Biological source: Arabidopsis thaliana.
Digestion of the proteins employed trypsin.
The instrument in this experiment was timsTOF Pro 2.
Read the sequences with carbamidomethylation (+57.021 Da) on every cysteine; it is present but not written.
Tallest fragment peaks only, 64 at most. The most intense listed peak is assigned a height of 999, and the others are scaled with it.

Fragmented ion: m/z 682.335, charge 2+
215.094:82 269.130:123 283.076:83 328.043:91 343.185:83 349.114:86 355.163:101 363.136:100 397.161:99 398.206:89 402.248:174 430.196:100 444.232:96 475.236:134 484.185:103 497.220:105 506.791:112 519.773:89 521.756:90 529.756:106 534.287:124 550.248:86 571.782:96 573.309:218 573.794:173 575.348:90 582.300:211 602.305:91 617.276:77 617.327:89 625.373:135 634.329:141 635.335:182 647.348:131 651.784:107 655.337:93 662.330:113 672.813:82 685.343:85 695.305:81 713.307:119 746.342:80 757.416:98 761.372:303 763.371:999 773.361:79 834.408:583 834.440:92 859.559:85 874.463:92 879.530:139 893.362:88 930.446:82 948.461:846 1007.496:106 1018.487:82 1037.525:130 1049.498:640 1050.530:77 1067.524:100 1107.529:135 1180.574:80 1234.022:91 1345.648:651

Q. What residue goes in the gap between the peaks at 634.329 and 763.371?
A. The gap equals 129.042 and corresponds to glutamate (E), which has a residue mass of 129.043.

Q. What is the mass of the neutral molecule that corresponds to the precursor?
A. 1362.655 Da, which is the difference m/z − 1.00728 multiplied by 2.

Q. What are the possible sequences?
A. SNLTNAEMTNLR
How sure: secure

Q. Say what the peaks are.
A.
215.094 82 none
269.130 123 none
283.076 83 none
328.043 91 none
343.185 83 none
349.114 86 none
355.163 101 none
363.136 100 none
397.161 99 none
398.206 89 none
402.248 174 y3
430.196 100 none
444.232 96 none
475.236 134 none
484.185 103 none
497.220 105 none
506.791 112 none
519.773 89 none
521.756 90 none
529.756 106 none
534.287 124 none
550.248 86 none
571.782 96 none
573.309 218 none
573.794 173 none
575.348 90 none
582.300 211 none
602.305 91 none
617.276 77 none
617.327 89 none
625.373 135 none
634.329 141 y5
635.335 182 none
647.348 131 none
651.784 107 none
655.337 93 none
662.330 113 none
672.813 82 none
685.343 85 none
695.305 81 none
713.307 119 b7-17
746.342 80 y6-17
757.416 98 none
761.372 303 none
763.371 999 y6
773.361 79 none
834.408 583 y7
834.440 92 none
859.559 85 none
874.463 92 none
879.530 139 none
893.362 88 none
930.446 82 y8-18
948.461 846 none
1007.496 106 none
1018.487 82 none
1037.525 130 none
1049.498 640 y9
1050.530 77 none
1067.524 100 none
1107.529 135 none
1180.574 80 none
1234.022 91 none
1345.648 651 none

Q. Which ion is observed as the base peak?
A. m/z 763.371, ion y6, the last 6 residues (EMTNLR), charge 1+.

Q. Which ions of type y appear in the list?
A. y3, y5, y6, y7 and y9.

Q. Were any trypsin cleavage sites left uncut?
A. None.

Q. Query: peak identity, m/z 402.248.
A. m/z 402.248 is labelled y3, which refers to the last 3 residues (NLR), charge 1+.